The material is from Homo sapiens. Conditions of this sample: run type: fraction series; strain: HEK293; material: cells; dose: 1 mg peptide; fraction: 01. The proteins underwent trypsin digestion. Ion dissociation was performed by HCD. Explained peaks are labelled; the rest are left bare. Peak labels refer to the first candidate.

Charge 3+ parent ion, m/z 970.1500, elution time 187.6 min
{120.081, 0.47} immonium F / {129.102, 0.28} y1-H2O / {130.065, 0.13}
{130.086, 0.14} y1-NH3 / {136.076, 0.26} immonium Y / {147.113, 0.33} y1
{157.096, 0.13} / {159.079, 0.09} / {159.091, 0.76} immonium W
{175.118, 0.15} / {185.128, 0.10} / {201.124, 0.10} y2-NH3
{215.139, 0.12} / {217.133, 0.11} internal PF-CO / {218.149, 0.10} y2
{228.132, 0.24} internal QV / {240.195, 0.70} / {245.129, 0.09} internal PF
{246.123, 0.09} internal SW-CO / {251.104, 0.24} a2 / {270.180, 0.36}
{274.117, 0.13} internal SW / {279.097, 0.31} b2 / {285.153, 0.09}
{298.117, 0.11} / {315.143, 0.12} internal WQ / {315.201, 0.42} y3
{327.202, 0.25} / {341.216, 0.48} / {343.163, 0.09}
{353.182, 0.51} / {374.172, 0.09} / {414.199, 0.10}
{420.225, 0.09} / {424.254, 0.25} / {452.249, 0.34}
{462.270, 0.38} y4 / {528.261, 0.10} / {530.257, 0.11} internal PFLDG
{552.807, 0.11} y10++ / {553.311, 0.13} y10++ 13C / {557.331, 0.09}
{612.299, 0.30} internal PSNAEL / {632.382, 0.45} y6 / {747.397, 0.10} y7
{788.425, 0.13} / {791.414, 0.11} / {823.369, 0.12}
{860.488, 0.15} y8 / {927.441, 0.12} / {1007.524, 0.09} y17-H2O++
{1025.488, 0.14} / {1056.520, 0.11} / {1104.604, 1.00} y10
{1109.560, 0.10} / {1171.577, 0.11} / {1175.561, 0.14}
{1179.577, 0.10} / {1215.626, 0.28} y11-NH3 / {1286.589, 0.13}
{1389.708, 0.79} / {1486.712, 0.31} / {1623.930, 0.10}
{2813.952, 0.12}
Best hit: YDVPSNAELWQVSWQPFLDGIFPAK as its M+1 isotope
P(correct): 0.90
Calculated mass: 2906.4279 Da; Explained intensity: 51%; Protein match: Eukaryotic translation initiation factor 2A (EIF2A, Q9BY44); Protein positions: 400-424; Measured neutral mass: 2907.428 Da (M+1 peak); Order taken from the database: Y1-D2, V3-Q15, P16-F17, G20-I21